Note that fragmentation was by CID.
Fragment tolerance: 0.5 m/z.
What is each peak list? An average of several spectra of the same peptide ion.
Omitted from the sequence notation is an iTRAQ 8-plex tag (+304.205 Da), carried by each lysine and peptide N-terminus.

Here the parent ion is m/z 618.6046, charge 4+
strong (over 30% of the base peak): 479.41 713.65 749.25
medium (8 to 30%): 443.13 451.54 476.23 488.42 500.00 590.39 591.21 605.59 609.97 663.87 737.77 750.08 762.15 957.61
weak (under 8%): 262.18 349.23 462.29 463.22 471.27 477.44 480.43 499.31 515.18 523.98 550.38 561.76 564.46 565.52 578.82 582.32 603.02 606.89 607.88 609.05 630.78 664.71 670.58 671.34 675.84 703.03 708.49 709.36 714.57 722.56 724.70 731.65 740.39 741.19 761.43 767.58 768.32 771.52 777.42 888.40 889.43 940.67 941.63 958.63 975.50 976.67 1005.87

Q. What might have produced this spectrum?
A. KTEIVFVAPTGEEISSR
Estimated confidence: 99%

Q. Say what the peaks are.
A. 262.18 y2, 349.23 y3, 462.29 y4, 591.21 y5, 777.42 y7, 975.50 y9, 488.42 y9 2+, 523.98 y10 2+, 737.77 b1, 590.39 b5 2+, 663.87 b6 2+, 713.65 b7 2+, 749.25 b8 2+, 479.41 y9-H2O 2+, 976.67 y9 13C

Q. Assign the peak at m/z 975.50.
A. m/z 975.50, ion y9, the last 9 residues (PTGEEISSR), charge 1+.

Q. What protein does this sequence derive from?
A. Methyl-CpG-binding domain-containing protein 10 (MBD10, Q9XI36), residues 32 to 48.